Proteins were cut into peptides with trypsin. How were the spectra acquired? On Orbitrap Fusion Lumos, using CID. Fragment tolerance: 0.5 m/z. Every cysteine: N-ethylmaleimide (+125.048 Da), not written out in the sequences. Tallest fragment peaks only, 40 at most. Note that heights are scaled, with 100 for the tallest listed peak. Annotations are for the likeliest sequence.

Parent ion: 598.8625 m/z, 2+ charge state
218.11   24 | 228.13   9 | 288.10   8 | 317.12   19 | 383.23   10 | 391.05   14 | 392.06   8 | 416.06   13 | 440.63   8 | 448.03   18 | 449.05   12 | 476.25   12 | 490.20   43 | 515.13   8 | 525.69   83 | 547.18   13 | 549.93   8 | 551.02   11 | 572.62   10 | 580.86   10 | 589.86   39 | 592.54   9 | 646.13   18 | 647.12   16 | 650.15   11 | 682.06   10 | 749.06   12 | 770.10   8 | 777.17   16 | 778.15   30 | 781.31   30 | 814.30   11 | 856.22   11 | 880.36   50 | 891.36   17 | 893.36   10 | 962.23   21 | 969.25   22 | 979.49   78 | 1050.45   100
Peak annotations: 317.12 -> y3 +VAQ, 416.06 -> y4 +V, 515.13 -> y5 +V, 646.13 -> y6 +M, 814.30 -> y8 +PA, 383.23 -> b3 +LLR, 781.31 -> b7, 391.05 -> b7^2, 880.36 -> b8 +V, 440.63 -> b8^2, 979.49 -> b9 +V, 490.20 -> b9^2, 1050.45 -> b10 +A, 525.69 -> b10^2, 589.86 -> prec-H2O^2
Possible sequences: {"LLRPAMVVVAQ": "99%"}
Elemental formula: C54H97N15O13S
Monoisotopic mass: 1195.7111 Da
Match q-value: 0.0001
Order not shown by the fragments: L1-R3, P4-A5